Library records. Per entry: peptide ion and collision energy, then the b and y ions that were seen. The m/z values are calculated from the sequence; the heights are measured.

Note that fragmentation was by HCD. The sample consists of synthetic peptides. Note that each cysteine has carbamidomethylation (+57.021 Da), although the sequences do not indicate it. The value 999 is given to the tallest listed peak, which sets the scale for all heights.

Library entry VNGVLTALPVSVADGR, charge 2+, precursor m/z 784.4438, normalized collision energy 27
175.119 4 y1+
214.119 50 b2+
232.140 85 y2+
271.140 291 b3+
347.167 16 y3+
370.208 126 b4+
400.717 6 y8++
418.204 35 y4+
457.259 3 y9++
483.293 45 b5+
517.273 16 y5+
584.340 16 b6+
599.843 8 y12++
604.305 43 y6+
655.377 71 b7+
677.888 3 y14++
703.373 15 y7+
768.461 73 b8+
800.426 999 y8+
913.510 330 y9+
964.583 4 b10+
984.547 287 y10+
1085.595 457 y11+
1198.679 415 y12+
1297.747 26 y13+
1354.769 38 y14+

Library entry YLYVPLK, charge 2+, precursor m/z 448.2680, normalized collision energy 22
147.113 18 y1+
260.197 6 y2+
277.155 307 b2+
310.194 5 y5++
357.250 278 y3+
366.736 11 y6++
440.218 34 b3+
456.318 83 y4+
539.286 11 b4+
619.381 999 y5+
636.339 4 b5+
732.465 183 y6+
749.423 2 b6+

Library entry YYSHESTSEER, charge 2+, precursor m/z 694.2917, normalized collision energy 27
175.119 64 y1+
304.162 182 y2+
327.134 137 b2+
414.166 53 b3+
433.204 25 y3+
487.712 454 y8++
520.236 59 y4+
531.228 999 y9++
551.225 100 b4+
612.760 265 y10++
621.284 78 y5+
680.267 142 b5+
708.316 374 y6+
767.299 28 b6+
837.358 421 y7+
974.417 168 y8+
1061.449 390 y9+
1084.422 80 b9+
1213.464 41 b10+
1224.513 19 y10+